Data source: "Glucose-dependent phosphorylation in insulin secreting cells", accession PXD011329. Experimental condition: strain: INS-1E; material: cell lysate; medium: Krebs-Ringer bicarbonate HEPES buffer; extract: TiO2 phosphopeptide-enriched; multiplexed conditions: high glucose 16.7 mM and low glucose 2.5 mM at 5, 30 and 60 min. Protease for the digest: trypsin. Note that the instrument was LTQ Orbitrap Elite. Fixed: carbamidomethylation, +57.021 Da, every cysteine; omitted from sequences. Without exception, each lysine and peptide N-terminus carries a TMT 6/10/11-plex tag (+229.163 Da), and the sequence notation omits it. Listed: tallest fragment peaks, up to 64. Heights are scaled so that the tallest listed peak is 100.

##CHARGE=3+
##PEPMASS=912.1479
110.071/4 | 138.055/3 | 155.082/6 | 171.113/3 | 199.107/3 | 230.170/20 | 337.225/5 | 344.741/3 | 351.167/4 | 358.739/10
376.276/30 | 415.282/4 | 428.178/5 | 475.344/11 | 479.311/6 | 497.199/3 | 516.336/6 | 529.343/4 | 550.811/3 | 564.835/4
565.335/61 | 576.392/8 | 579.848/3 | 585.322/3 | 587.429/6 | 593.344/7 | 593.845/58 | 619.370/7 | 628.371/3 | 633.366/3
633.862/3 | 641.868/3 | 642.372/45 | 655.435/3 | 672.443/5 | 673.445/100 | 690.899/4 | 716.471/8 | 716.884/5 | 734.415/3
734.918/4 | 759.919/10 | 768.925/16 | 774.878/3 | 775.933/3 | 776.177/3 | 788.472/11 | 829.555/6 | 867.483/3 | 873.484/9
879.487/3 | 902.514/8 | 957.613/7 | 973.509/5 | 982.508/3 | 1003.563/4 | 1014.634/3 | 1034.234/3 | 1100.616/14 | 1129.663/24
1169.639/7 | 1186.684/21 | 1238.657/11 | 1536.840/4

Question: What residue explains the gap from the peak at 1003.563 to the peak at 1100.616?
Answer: The match is proline (P): gap 97.053, residue mass 97.053.

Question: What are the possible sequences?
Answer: KEIQGDGPPSS[+79.9663]PTNDPTVK (very strong)

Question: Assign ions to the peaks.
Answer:
* 155.08 = int GP
* 171.11 = int PT-CO
* 199.11 = int PT
* 230.17 = intact tag
* 337.23 = y4++
* 358.74 = b2++
* 376.28 = y1
* 415.28 = b3++
* 428.18 = int PTND
* 475.34 = y2
* 479.31 = b4++
* 550.81 = y8++
* 565.34 = b6++
* 576.39 = y3
* 587.43 = b1
* 593.85 = b7++
* 633.37 = b8-H2O++
* 633.86 = b8-NH3++
* 642.37 = b8++
* 655.44 = y4-H2O
* 673.45 = y4
* 690.90 = b9++
* 716.47 = b2
* 734.42 = b10++
* 734.92 = b10++ 13C
* 768.93 = b11-H3PO4++
* 774.88 = y12++
* 788.47 = y5
* 829.56 = b3
* 879.49 = precursor-H3PO4+++
* 902.51 = y6
* 957.61 = b4
* 982.51 = b15-H3PO4++
* 1003.56 = y7
* 1014.63 = b5
* 1100.62 = y8
* 1129.66 = b6
* 1186.68 = b7
* 1536.84 = b11-H3PO4

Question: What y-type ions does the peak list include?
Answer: y1, y2, y3, y4, y5, y6, y7, y8 and y12.